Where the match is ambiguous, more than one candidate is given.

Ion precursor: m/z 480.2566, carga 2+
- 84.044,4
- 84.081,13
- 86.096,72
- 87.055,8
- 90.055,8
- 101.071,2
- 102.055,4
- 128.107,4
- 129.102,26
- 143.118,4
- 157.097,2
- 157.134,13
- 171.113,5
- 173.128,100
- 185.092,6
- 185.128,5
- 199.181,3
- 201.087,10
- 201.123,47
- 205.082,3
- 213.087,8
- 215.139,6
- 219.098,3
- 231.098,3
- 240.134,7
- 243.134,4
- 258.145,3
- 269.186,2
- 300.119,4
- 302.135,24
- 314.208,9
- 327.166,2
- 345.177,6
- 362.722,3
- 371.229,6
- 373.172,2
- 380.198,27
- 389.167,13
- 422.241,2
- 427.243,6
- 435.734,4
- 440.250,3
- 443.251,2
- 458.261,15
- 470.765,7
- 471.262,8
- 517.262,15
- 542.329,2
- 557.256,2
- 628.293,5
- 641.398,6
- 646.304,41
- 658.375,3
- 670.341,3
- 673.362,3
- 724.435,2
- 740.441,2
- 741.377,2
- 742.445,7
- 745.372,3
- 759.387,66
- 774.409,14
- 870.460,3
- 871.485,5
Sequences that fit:
1. SLIEKSPDA [very strong, 99%]
Modifications: none
Chemical formula: C41H70N10O16
Calculated mass: 958.4971 Da
Precursor mass error: +1.6 ppm
Organism: Homo sapiens
Precursor neutral mass: 958.499 Da
Order not shown by the fragments: S1-L2
Peak identities: 84.044 is imm(E-18); 84.081 is imm(K-17); 86.096 is imm(L/I); 90.055 is y1; 102.055 is imm(E); 157.097 is internal SP-28; 173.128 is a2; 185.092 is internal SP; 201.123 is b2; 205.082 is y2; 213.087 is internal PD; 215.139 is internal IE-28; 240.134 is internal EK-18; 243.134 is internal IE; 258.145 is internal EK; 300.119 is internal SPD; 302.135 is y3; 314.208 is b3; 327.166 is internal EKS-18; 345.177 is internal EKS; 371.229 is internal IEK; 380.198 is y7^2+; 389.167 is y4; 435.734 is b8^2+; 443.251 is b4; 458.261 is internal IEKS; 517.262 is y5; 628.293 is y6-18; 646.304 is y6; 658.375 is b6; 741.377 is y7-18; 759.387 is y7; 870.460 is b8

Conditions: The sample was taken from Homo sapiens. Sample conditions: run type: fraction series; strain: SK-N-MC expressing HLA-A*02:01; material: cells; health: Ewing sarcoma; treatment: interferon gamma; dose: 100 IU/mL; time: 24 h; extract: HLA class I peptides (bb7.2 immunoprecipitation); fraction: 1. Undigested sample; no protease applied. Tandem mass spectra were obtained on Orbitrap Fusion by means of HCD fragmentation.